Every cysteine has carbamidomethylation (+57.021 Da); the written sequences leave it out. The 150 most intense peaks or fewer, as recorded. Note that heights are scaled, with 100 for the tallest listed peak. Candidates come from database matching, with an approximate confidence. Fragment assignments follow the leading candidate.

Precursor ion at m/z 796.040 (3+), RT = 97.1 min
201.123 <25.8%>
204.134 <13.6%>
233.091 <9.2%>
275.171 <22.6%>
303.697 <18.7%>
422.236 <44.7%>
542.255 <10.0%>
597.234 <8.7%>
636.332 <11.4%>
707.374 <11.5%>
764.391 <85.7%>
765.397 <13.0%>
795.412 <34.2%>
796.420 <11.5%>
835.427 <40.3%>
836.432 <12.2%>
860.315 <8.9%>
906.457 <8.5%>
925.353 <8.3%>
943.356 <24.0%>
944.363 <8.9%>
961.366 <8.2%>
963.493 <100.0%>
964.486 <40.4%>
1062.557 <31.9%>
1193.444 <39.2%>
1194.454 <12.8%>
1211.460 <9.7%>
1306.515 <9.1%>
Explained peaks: 201.123: a(2) | 204.134: y(2) | 275.171: y(3) | 422.236: y(4) | 636.332: y(6) | 707.374: y(7) | 764.391: y(8) | 765.397: y(8) 13C | 835.427: y(9) | 836.432: y(9) 13C | 860.315: b(8) | 906.457: y(10) | 943.356: b(9)-H2O | 944.363: b(9)-H2O 13C | 961.366: b(9) | 963.493: y(11) | 1062.557: y(12) | 1193.444: b(11)-H2O | 1194.454: b(11)-H2O 13C | 1211.460: b(11) | 1306.515: b(12)-H2O
Best hit: EVGTNDEDTYSIVGAAGADVFAGK, probability 99%
PTMs: none
Matched intensity: 79%
Bond coverage: 13 of 23
Protein: Transcription elongation factor GreA (greA, Q8DSP7)
Taxon: Streptococcus mutans

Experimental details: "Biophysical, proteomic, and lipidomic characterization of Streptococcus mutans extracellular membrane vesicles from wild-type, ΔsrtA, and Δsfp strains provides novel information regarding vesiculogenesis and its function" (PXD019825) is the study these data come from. The material is from Streptococcus mutans serotype C. Conditions of this sample: material: cytoplasmic membrane; medium: Terleckyj defined medium; genotype: sfp deletion. The peptides result from digestion with trypsin. Measured on Q Exactive HF.